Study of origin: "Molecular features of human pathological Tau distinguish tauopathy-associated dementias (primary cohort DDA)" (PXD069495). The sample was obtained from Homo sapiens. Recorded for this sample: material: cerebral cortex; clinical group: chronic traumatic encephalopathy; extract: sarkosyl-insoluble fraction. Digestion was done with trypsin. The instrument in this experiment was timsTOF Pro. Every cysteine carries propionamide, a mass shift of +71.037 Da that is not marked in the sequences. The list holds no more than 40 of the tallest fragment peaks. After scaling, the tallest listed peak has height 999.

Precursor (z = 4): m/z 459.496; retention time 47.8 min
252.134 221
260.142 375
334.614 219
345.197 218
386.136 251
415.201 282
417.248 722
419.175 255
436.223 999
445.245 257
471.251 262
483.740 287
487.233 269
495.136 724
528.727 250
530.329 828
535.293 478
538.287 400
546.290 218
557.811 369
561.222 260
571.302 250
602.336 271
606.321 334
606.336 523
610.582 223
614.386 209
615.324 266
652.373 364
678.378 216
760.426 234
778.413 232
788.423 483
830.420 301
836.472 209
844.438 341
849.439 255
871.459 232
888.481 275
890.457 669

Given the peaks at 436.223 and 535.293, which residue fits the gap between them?
The gap is 99.070, which matches valine (V), residue mass 99.068.

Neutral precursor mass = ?
1833.955 Da, i.e. (m/z − 1.00728) × 4.

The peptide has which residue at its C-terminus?
Lysine, i.e. K.

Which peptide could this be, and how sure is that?
1) CIIHLHTPATAAVSAMK, probability 0.99

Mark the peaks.
436.223 is y4 | 535.293 is y5 | 606.321 is y6 | 778.413 is y8 | 849.439 is y9 | 538.287 is b4 | 788.423 is b6 | 445.245 is b7++ | 615.324 is b11++ | 871.459 is b7-H2O | 260.142 is a2 | 760.426 is a6

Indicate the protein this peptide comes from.
Beta-adducin (ADD2, P35612), residues 224 to 240.